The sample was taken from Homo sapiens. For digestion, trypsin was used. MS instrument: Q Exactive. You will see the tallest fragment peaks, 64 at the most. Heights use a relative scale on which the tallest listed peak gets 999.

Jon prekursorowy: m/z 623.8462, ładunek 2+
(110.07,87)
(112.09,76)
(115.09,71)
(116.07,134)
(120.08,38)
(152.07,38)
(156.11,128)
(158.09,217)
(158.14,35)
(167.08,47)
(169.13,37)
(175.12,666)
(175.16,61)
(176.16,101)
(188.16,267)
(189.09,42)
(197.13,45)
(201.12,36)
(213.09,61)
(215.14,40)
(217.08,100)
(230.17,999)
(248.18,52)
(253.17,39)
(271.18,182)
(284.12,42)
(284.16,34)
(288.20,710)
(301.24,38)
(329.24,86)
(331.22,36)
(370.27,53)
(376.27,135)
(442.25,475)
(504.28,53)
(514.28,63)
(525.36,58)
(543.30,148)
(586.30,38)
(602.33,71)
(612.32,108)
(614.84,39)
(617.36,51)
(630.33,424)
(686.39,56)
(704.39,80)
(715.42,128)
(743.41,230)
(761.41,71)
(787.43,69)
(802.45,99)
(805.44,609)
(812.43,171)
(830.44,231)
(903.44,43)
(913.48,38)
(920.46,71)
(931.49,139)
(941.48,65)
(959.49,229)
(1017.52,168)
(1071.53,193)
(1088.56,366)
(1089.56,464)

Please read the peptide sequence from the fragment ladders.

The precursor has m/z 623.8462 and charge 2+, which gives a neutral mass of 1245.678 Da.

Beginning at water plus a proton (19.018), read the y ions from the C-terminus:
y1 175.12: +156.10 = R
y2 288.20: +113.08 = L/I
y4 504.28: +216.08 = possibly D + T, or E + S (order not shown)
y5 617.36: +113.08 = L/I
y6 704.39: +87.03 = S
y7 805.44: +101.05 = T
y8 920.46: +115.02 = D
How far from the last y ion to MH+? 326.23 = P with the terminal +229.16

Take a proton (1.007) as the start and read the b series from the N-terminus:
b2 442.25: +441.24 = possibly D + P, after taking off the terminal +229.16 (order not shown)
b3 543.30: +101.05 = T
b4 630.33: +87.03 = S
b5 743.41: +113.08 = L/I
b6 830.44: +87.03 = S
b7 959.49: +129.05 = E
Going from the last b ion to the whole peptide (MH+ minus water): 269.18 = possibly L/I + R (order not shown)

So the match is (tmt)-PDTSLSELR, and its mass works out to 1245.677 Da. The masses do not tell L from I, so that choice is not read from the ladders.

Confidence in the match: near certain
Assignments: 112.09 -> Imm-R-NH3, 158.09 -> y_1-NH3, 175.12 -> y_1, 189.09 -> internal-TS, 201.12 -> internal-SL, 217.08 -> internal-DT, 230.17 -> tag ion, 271.18 -> y_2-NH3, 288.20 -> y_2, 442.25 -> b_2, 504.28 -> y_4, 543.30 -> b_3, 602.33 -> a_4, 612.32 -> b_4-H2O, 614.84 -> p-H2O++, 617.36 -> y_5, 630.33 -> b_4, 686.39 -> y_6-H2O, 704.39 -> y_6, 715.42 -> a_5, 743.41 -> b_5, 787.43 -> y_7-H2O, 802.45 -> a_6, 805.44 -> y_7, 812.43 -> b_6-H2O, 830.44 -> b_6, 903.44 -> y_8-NH3, 920.46 -> y_8, 931.49 -> a_7, 941.48 -> b_7-H2O, 959.49 -> b_7